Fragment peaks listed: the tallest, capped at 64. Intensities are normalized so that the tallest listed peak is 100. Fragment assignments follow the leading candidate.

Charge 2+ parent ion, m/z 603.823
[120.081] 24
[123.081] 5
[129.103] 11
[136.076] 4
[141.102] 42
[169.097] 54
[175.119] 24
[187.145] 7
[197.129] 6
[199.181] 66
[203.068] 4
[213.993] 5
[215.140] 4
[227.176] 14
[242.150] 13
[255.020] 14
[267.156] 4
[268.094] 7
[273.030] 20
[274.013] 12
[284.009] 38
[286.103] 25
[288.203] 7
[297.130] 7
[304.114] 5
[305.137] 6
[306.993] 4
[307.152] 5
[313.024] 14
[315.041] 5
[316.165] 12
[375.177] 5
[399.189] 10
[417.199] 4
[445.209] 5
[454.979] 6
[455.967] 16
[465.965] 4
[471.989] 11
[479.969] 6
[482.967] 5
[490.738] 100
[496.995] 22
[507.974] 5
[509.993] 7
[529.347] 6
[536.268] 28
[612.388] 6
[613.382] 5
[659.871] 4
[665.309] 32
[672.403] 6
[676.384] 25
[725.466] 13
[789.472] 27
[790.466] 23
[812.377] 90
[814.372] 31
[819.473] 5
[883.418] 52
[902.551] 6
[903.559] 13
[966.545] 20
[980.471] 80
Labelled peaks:
| m/z | ion |
|---|---|
| 120.081 | imm. F |
| 141.102 | internal PA-CO |
| 169.097 | internal PA |
| 175.119 | y1 |
| 199.181 | a2 |
| 227.176 | b2 |
| 316.165 | internal PAF |
| 445.209 | internal PAFE |
| 490.738 | y8^2+ |
| 536.268 | y4 |
| 665.309 | y5 |
| 812.377 | y6 |
| 883.418 | y7 |
| 980.471 | y8 |
Peptide: LIPAFEMVMR, very strong

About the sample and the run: The sample was sourced from Homo sapiens. Digestion protease: trypsin. Ions fragmented via HCD.